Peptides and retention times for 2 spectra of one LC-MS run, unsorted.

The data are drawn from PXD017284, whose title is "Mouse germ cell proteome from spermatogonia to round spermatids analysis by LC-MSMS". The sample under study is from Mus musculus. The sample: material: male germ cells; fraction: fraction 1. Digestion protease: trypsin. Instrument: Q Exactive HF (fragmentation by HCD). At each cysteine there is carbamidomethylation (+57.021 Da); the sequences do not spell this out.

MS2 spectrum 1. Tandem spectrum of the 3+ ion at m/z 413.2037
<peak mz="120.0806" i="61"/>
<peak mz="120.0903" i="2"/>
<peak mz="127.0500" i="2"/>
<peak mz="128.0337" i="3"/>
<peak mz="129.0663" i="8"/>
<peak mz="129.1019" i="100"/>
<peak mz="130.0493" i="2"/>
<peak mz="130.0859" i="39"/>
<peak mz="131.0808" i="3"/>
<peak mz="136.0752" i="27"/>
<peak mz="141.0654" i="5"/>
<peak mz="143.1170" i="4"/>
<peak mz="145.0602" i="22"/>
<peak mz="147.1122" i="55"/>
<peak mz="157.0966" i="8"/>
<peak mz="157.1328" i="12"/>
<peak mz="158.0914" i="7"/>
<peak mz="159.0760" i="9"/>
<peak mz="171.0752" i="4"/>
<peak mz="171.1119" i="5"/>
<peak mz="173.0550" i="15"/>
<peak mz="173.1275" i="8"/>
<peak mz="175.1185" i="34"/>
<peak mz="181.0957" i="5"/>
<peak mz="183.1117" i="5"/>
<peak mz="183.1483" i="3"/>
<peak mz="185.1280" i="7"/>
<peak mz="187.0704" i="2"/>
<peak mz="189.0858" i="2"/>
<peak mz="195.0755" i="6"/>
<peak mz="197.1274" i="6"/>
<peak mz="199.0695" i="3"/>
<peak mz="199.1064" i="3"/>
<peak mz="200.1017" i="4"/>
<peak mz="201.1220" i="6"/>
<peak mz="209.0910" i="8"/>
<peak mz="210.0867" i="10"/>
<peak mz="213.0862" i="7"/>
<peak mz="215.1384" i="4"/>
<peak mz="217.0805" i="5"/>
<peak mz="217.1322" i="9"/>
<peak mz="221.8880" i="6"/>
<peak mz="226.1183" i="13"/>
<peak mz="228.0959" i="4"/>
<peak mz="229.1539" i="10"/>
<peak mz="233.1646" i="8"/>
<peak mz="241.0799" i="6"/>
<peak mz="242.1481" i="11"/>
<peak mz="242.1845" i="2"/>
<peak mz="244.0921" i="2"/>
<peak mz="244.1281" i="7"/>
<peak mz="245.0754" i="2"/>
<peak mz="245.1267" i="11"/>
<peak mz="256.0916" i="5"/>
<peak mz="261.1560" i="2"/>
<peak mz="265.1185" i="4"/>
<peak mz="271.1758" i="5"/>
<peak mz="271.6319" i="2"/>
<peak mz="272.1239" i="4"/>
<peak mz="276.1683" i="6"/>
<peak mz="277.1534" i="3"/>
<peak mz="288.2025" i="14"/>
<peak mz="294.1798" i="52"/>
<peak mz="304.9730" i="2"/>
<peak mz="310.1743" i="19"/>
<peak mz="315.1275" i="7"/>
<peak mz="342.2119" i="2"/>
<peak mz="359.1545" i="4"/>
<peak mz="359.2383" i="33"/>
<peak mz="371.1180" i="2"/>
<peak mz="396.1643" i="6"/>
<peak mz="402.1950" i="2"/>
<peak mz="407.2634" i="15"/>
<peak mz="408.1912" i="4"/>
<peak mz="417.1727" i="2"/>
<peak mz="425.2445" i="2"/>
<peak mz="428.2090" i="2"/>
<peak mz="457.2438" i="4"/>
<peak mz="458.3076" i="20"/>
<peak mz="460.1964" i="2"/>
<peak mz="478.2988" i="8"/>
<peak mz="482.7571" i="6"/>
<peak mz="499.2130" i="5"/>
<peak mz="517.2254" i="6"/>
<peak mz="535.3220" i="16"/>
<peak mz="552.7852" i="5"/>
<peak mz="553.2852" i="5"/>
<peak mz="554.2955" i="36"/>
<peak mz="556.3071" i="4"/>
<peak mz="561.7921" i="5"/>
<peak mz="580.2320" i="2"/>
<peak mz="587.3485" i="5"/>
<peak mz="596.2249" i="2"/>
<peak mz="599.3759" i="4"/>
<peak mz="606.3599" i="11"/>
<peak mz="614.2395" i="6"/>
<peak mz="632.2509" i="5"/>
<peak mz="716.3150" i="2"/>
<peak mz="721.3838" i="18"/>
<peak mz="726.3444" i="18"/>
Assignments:
120.0806,immonium F
129.1019,y1-H2O
130.0859,y1-NH3
145.0602,a2
147.1122,y1
173.0550,b2
200.1017,internal-AGA
242.1481,internal-GAL
244.0921,internal-DAG
256.0916,b3-H2O
276.1683,y2-H2O
277.1534,y2-NH3
294.1798,y2
315.1275,internal-DAGA
359.1545,internal-DKD
371.1180,b4-H2O
402.1950,internal-GTDK
407.2634,y3
425.2445,y8++
478.2988,y4
482.7571,y9++
499.2130,b5-H2O
517.2254,b5
535.3220,y5
552.7852,y11-H2O++
553.2852,y11-H2O++ M+1
561.7921,y11++
606.3599,y6
614.2395,b6-H2O
632.2509,b6
721.3838,y7
Shortlist:
1) N(+0.98)GTDKDAGALFK 0.99
Recorded at 36.4 min

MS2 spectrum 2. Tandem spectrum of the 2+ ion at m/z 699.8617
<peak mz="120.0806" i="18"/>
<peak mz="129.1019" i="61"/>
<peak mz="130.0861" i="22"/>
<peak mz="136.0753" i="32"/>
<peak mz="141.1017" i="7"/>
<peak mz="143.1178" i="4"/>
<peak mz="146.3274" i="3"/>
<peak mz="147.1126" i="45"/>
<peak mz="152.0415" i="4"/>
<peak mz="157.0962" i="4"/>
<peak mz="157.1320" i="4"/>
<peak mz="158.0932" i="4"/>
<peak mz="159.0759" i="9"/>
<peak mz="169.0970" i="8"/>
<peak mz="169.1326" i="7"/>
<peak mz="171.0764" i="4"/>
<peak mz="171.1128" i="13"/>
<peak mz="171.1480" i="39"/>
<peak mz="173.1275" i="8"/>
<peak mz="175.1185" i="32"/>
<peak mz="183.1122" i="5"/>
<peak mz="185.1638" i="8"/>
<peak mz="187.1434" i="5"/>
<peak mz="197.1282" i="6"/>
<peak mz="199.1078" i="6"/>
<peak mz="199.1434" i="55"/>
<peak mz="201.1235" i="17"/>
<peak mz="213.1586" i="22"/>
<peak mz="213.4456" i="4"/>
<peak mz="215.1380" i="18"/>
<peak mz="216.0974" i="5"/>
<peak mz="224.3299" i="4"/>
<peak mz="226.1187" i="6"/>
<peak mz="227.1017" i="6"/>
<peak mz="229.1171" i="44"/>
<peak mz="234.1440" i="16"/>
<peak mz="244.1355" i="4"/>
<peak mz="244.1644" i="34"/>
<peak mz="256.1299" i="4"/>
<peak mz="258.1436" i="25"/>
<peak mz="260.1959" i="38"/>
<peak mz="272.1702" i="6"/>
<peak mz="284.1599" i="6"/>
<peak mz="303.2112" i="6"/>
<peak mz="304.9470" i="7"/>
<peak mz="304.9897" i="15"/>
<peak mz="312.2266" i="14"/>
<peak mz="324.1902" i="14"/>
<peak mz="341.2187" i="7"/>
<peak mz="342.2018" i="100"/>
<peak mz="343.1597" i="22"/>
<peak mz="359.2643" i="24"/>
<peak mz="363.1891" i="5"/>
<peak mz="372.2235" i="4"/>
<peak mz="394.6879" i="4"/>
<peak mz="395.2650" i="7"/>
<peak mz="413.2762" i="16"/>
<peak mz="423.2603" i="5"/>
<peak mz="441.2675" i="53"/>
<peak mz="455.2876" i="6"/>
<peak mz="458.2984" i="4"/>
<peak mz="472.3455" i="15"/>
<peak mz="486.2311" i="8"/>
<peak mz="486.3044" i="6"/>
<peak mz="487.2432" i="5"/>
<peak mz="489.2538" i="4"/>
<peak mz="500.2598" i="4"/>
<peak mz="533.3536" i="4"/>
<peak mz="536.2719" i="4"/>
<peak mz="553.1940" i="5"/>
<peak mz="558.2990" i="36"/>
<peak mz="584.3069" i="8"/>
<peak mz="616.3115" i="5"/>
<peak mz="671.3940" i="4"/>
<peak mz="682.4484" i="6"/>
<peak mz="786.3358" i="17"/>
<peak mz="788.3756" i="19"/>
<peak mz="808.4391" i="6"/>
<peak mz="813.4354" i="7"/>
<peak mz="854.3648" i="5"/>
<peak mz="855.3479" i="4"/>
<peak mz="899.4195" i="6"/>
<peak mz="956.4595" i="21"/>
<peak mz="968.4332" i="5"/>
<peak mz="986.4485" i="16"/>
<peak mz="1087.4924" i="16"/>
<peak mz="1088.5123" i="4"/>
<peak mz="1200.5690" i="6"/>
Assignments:
129.1019,y1-H2O
130.0861,y1-NH3
147.1126,y1
171.1480,a2
199.1434,b2
234.1440,y2
258.1436,internal-SLG
312.2266,b3
395.2650,b4-H2O
413.2762,b4
486.2311,y4
786.3358,y7
899.4195,y8
968.4332,y9-H2O
986.4485,y9
1087.4924,y10
1200.5690,y11
Shortlist:
1) VVLTSLGQDHN(+0.98)SK 0.95
Recorded at 33.2 min